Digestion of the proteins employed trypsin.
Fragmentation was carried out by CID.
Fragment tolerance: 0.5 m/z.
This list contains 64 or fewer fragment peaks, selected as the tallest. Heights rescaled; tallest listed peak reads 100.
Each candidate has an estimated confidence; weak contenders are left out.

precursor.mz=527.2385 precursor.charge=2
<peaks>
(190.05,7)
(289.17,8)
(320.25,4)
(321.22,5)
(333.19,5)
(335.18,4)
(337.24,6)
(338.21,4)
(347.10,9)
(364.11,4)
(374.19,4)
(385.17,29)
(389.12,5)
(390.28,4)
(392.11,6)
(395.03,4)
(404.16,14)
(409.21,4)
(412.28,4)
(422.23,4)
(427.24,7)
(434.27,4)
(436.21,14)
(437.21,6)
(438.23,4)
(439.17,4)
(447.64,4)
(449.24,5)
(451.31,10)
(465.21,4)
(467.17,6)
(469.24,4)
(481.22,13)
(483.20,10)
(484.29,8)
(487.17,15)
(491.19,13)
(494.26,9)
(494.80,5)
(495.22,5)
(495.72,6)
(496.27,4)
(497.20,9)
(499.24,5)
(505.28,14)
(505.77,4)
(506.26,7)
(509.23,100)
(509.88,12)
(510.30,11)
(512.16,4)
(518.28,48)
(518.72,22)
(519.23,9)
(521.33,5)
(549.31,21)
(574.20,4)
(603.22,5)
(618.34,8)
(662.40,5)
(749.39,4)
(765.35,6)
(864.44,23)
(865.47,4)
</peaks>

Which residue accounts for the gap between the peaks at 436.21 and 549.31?
It works out to 113.10, which fits leucine or isoleucine (L/I) (residue mass 113.08).

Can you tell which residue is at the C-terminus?
R (arginine).

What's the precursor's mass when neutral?
Computed: 1052.462 Da. Method: (m/z − 1.00728) × 2.

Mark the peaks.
{"289.17": "y2 +NR", "436.21": "y3 +M[Oxidation]", "549.31": "y4 +L", "662.40": "y5 +L", "749.39": "y6 +S", "864.44": "y7 +D", "190.05": "b1 +[Acetyl]-M[Oxidation]", "392.11": "b3 +DS", "505.28": "b4 +L", "618.34": "b5 +L", "765.35": "b6 +M[Oxidation]", "374.19": "b3-H2O", "487.17": "b4-H2O", "364.11": "a3", "518.28": "p-H2O++", "865.47": "y7 isotope"}

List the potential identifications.
* [Acetyl]-M[Oxidation]DSLLM[Oxidation]NR [very high]

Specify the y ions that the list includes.
y2, y3, y4, y5, y6 and y7.

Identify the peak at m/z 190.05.
Assignment for m/z 190.05: b1, i.e. the first residue (M), charge 1+.

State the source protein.
Single-stranded DNA cytosine deaminase (AICDA, Q9GZX7), residues 1 to 8.

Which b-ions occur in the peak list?
b1, b3, b4, b5 and b6.